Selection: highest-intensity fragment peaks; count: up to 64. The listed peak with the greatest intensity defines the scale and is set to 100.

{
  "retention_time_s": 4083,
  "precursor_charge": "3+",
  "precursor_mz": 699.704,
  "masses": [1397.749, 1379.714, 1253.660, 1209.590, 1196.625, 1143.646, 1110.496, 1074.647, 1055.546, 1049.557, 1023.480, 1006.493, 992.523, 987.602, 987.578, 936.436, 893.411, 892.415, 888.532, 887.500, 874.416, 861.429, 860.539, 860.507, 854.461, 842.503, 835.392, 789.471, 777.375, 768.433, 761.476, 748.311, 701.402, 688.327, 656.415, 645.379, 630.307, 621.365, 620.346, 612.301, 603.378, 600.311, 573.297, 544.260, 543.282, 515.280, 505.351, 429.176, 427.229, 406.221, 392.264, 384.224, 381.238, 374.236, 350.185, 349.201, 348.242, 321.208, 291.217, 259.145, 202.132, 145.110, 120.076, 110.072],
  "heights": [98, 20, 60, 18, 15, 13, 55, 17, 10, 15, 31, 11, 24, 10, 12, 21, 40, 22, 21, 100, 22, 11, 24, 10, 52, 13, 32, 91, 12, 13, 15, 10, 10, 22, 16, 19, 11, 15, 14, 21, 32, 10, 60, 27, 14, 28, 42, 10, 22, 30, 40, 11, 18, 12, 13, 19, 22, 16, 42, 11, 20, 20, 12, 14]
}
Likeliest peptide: [+144.1021]-SVK[+144.1021]GEVVSSTFDEPATR
Est. probability: 0.99
Modified residues: an iTRAQ 4-plex tag on the N-terminus and an iTRAQ 4-plex tag on K3
Molecular formula: C85[13C]6H149N23[15N]2O31
Bond coverage: 8 of 16
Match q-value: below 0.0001
Protein: Transcription termination factor Rho (rho, A0A2W1K5R8)
Residues: 222-238
Measured neutral mass: 2096.090 Da
Annotated peaks: 573.297 = y5 | 688.327 = y6 | 835.392 = y7 | 936.436 = y8 | 1023.480 = y9 | 1110.496 = y10 | 1209.590 = y11 | 789.471 = b5 | 888.532 = b6 | 987.602 = b7 | 1074.647 = b8 | 259.145 = y2-NH3 | 427.229 = y4-NH3 | 1143.646 = b9-H2O | 761.476 = a5 | 860.539 = a6 | 145.110 = intact tag

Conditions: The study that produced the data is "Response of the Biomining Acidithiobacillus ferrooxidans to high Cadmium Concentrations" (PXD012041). Sample organism: Acidithiobacillus ferrooxidans ATCC 53993. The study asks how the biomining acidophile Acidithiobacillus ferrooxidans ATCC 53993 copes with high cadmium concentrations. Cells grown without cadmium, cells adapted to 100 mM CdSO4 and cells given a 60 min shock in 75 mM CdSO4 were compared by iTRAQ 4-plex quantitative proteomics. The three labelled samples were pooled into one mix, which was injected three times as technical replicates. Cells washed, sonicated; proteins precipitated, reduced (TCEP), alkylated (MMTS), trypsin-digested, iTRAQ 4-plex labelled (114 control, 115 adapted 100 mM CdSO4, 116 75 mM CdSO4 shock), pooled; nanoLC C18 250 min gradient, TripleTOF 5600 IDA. The sample: strain: ATCC 53993; material: cells; itraq mix: control (114), adapted to 100 mM CdSO4 (115), 60 min shock in 75 mM CdSO4 (116). Proteins were subjected to digestion with trypsin. Mass spectrometer used: TripleTOF 5600.